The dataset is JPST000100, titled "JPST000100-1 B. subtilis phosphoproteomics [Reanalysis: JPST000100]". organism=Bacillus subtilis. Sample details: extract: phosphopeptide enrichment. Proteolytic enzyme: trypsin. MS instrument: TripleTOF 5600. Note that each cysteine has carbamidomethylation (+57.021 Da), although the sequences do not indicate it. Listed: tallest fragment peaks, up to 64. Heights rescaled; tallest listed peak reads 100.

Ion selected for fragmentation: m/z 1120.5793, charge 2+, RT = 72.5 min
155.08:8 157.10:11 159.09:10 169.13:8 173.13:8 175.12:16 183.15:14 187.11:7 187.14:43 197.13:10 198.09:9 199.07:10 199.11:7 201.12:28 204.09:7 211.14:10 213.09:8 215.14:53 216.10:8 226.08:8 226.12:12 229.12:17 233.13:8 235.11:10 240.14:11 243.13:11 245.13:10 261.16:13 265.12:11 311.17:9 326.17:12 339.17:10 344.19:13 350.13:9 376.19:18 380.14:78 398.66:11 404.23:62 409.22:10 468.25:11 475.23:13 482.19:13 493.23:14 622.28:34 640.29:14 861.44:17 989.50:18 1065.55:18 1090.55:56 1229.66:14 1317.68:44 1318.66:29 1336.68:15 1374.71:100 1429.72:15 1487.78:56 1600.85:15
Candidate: TYDLFIIGGGITGAGTALDAASR
Match probability: 99%
Explained intensity: 66%; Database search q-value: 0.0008; Species: Bacillus subtilis
Peak annotations:
y1	175.12
IT-CO internal	187.14
IT-H2O internal	197.13
DL-CO internal	201.12
IT internal	215.14
DL internal	229.12
LF internal	261.16
b2	265.12
DLF internal	376.19
b3	380.14
y4	404.23
b4-H2O	475.23
b4	493.23
b5-H2O	622.28
b5	640.29
y9	861.44
y11	989.50
y12	1090.55
y15	1317.68
y16	1374.71
y17	1487.78
y18	1600.85